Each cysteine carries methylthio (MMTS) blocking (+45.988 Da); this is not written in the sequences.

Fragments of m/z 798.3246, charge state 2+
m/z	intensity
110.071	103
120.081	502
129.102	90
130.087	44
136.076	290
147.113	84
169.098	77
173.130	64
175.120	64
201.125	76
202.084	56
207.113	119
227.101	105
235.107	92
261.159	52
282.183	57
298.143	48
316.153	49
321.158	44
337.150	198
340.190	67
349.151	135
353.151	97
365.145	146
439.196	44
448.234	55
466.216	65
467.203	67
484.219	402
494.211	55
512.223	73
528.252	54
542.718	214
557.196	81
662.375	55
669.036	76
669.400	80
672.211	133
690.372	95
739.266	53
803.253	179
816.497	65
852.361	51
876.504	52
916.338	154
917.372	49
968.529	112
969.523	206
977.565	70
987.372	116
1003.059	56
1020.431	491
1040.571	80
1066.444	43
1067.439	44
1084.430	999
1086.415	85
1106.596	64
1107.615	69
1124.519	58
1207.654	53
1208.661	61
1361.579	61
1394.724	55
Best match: FSGGYPALMDCM[+15.9949]NK
Assignment confidence: 99%
PTMs: oxidation on M12 | Chemical formula: C67H102N16O21S4 | Monoisotopic mass: 1594.6288 Da | Mass error: +3.6 ppm | Share of listed intensity explained: 63% | Bonds covered: 10 of 13 | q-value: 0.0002 | Taxon: Rattus norvegicus | Observed mass: 1594.635 Da | Residues whose order the peaks leave open: F1-S2, C11-M12
Peak identities:
110.071	103	?
120.081	502	imm F
129.102	90	y1-H2O
130.087	44	y1-NH3
136.076	290	imm Y
147.113	84	y1
169.098	77	int(PA)
173.130	64	?
175.120	64	?
201.125	76	?
202.084	56	int(SGG)
207.113	119	a2
227.101	105	?
235.107	92	b2
261.159	52	y2
282.183	57	int(PAL)
298.143	48	?
316.153	49	?
321.158	44	a4
337.150	198	?
340.190	67	?
349.151	135	b4
353.151	97	?
365.145	146	int(SGGY)
439.196	44	?
448.234	55	?
466.216	65	?
467.203	67	?
484.219	402	a5
494.211	55	b5-H2O
512.223	73	b5
528.252	54	int(PALMD)
542.718	214	y9^2+
557.196	81	y4
662.375	55	?
669.036	76	?
669.400	80	?
672.211	133	y5
690.372	95	?
739.266	53	?
803.253	179	y6
816.497	65	?
852.361	51	?
876.504	52	?
916.338	154	y7
917.372	49	?
968.529	112	?
969.523	206	?
977.565	70	?
987.372	116	y8
1003.059	56	?
1020.431	491	y9-CH4SO
1040.571	80	?
1066.444	43	?
1067.439	44	?
1084.430	999	y9
1086.415	85	?
1106.596	64	?
1107.615	69	?
1124.519	58	?
1207.654	53	?
1208.661	61	?
1361.579	61	?
1394.724	55	?

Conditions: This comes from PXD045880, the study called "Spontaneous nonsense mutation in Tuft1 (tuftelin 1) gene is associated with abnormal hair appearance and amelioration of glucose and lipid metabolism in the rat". The analysed material came from Rattus norvegicus. Recorded for this sample: strain: BXH6 recombinant inbred; material: liver; genotype: wild type. Protease used: trypsin. The mass spectrometer used was Orbitrap Exploris 480, with HCD as the fragmentation method.